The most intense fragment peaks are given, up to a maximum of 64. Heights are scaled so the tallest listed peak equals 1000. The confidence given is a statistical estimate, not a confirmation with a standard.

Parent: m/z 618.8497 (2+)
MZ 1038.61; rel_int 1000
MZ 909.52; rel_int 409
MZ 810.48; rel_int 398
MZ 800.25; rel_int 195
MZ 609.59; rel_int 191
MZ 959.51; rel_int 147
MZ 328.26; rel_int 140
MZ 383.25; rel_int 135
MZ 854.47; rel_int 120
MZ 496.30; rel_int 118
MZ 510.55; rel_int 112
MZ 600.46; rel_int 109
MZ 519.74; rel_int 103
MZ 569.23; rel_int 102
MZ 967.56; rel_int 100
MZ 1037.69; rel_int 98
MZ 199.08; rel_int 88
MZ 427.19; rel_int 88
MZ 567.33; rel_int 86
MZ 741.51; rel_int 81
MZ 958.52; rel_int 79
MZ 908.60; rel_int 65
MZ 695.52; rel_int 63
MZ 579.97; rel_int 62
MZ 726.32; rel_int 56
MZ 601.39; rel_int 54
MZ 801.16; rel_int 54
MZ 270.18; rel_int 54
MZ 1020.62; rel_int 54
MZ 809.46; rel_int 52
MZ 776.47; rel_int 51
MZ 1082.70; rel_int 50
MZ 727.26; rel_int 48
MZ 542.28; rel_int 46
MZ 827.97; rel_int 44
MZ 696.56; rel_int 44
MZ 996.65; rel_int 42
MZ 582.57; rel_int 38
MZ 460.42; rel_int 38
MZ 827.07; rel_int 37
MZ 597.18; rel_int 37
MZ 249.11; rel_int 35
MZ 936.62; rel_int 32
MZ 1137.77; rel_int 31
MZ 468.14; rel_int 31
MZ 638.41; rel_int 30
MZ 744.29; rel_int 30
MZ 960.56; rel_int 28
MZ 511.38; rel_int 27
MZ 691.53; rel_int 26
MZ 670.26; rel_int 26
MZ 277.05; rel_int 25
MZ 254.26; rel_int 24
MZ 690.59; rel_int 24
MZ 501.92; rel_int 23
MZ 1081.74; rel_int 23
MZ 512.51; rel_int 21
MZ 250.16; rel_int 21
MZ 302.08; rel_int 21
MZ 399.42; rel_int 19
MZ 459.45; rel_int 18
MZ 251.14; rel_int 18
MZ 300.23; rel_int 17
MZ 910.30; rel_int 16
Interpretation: VVEVDQALLDK[Label:13C(6)15N(2)]
How sure: 0.99
Lower-ranked matches: none
Precursor error: -0.3 ppm
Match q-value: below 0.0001
From protein: Isoleucine--tRNA ligase (ileS, A6QG93)
Protein positions: 787-797
Measured neutral mass: 1235.685 Da
Residues whose order the peaks leave open: none
Annotated peaks: 270.18: y2; 383.25: y3; 496.30: y4; 567.33: y5; 695.52: y6; 810.48: y7; 909.52: y8; 1038.61: y9; 519.74: y9++; 1137.77: y10; 569.23: y10++; 199.08: b2; 328.26: b3; 427.19: b4; 542.28: b5; 670.26: b6; 741.51: b7; 854.47: b8; 967.56: b9; 1082.70: b10; 1020.62: y9-H2O; 300.23: a3

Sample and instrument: In terms of species, the sample is from Staphylococcus aureus subsp. aureus str. Newman. The sample: strain: Newman; material: cells; medium: chemically defined medium without methionine; treatment: methionine addition after methionine deprivation; dose: 10 mM methionine. Proteins were proteolysed with trypsin. Fragment m/z values are accurate only to about 0.5.